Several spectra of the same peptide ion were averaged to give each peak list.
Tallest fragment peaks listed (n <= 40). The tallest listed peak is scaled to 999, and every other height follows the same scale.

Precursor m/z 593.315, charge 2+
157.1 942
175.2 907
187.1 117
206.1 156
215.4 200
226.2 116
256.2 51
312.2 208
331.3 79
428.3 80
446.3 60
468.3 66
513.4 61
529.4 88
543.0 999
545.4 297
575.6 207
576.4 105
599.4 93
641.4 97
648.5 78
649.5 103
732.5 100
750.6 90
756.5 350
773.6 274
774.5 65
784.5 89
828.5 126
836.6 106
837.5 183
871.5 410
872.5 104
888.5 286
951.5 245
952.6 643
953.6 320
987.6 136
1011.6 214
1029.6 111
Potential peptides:
* TPVDVEDVRR (99%)
Mods: none; Chemical formula: C49H84N16O18; Bond coverage: 8 of 9
Ions assigned:
175.2: y1
331.3: y2
545.4: y4
773.6: y6
888.5: y7
987.6: y8
543.0: y9^2
641.4: b6
756.5: b7
1011.6: b9
157.1: y1-H2O
871.5: y7-NH3
837.5: b8-H2O
774.5: y6 isotope
872.5: y7-NH3 isotope

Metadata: Sampled organism(s): Zea mays. Fragmentation was done with HCD. Low-resolution MS/MS; allow 0.5 m/z on fragment masses.